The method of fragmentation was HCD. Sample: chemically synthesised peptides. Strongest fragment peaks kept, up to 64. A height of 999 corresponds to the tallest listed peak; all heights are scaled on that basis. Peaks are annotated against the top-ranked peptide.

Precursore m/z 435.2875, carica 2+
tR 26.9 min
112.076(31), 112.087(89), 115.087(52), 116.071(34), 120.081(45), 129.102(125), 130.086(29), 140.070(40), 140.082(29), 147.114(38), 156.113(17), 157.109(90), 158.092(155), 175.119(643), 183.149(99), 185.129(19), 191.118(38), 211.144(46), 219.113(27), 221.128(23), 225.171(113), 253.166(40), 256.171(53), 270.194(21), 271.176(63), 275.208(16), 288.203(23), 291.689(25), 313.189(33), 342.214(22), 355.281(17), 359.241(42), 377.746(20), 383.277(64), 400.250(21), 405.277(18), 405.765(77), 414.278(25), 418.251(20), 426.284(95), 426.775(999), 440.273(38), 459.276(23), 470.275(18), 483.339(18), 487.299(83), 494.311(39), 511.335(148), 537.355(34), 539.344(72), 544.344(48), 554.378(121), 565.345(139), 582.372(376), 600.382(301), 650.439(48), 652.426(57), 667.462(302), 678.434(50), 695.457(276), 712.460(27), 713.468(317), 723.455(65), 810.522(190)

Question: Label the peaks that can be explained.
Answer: 112.087 [Imm-R-NH3]; 157.109 [y1-H2O]; 158.092 [y1-NH3]; 175.119 [y1]; 185.129 [internal AL]; 253.166 [b2-NH3]; 256.171 [b4^2]; 270.194 [b2]; 271.176 [y2-NH3]; 288.203 [y2]; 291.689 [b5^2]; 313.189 [internal LQA]; 342.214 [y3-NH3]; 355.281 [a3]; 359.241 [y3]; 383.277 [b3]; 426.284 [parent-H2O^2]; 426.775 [parent-NH3^2]; 470.275 [y4-NH3]; 483.339 [a4]; 487.299 [y4]; 494.311 [b4-NH3]; 511.335 [b4]; 554.378 [a5]; 565.345 [b5-NH3]; 582.372 [b5]; 600.382 [y5]; 667.462 [a6]; 678.434 [b6-NH3]; 695.457 [b6]; 713.468 [y6]

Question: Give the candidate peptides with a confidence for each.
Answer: RILQALR
How sure: 99%